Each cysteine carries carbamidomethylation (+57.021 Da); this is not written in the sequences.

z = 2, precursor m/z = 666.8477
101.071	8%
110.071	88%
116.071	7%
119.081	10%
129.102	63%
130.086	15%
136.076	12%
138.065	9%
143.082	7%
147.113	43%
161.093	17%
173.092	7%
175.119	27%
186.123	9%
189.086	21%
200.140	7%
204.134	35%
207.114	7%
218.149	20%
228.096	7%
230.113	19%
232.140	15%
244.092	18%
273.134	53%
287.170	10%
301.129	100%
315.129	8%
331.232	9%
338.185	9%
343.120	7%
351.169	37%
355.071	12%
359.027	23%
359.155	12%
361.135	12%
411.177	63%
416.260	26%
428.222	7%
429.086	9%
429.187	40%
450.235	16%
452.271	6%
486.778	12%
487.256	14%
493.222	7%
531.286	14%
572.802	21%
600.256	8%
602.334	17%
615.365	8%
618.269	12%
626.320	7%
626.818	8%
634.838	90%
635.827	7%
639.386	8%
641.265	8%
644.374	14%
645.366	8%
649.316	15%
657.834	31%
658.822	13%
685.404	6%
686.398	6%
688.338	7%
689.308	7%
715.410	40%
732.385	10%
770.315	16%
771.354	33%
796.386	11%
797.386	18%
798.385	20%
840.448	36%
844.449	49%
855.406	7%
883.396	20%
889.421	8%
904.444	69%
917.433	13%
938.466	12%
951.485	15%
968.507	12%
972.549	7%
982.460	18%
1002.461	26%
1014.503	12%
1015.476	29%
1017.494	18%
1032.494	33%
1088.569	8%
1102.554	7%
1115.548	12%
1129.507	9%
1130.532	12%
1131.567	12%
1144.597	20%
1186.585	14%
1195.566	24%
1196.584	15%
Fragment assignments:
mz,ion
147.113,y1
218.149,y2
331.232,y3
645.366,y6
428.222,b4
688.338,b6
1002.461,b9
1115.548,b10
1186.585,b11
129.102,y1-H2O
130.086,y1-NH3
200.140,y2-H2O
1017.494,y9-NH3
798.385,b7-H2O
938.466,b9-CH4SO
493.222,b9-NH3++
657.834,p-H2O++
101.071,immonium Q
Call: RAAELM[Oxidation]QADLAK
Confidence in the match: probable
Share of listed intensity explained: 17%
Backbone bonds with an ion: 5 of 11
Measured neutral mass: 1331.681 Da
Probable co-eluting peptide: HYQPDEIVM[Oxidation]GK (2+, m/z 666.82): y2 204.134, b2 301.129, y3 351.169, b3 429.187, y4 450.235, b5 641.265, b7 883.396, y8 904.444, b8 982.460, y9 1032.494, y10 1195.566

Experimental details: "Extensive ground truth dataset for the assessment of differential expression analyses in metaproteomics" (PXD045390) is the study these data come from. A ground-truth metaproteomics dataset built to benchmark statistical methods for differential protein abundance. Six microbes were grown in biological quadruplicate under one or two conditions (temperature, light, medium, or closely related strains) and their peptides were mixed at defined ratios into three background matrices (mouse feces, sterile corn root, gnotobiotic mouse feces), giving 13 mixes of different complexity in quadruplicate; pure cultures were also measured. Digestion of the proteins employed trypsin. Acquisition details: instrument Orbitrap Exploris 480, fragmentation HCD.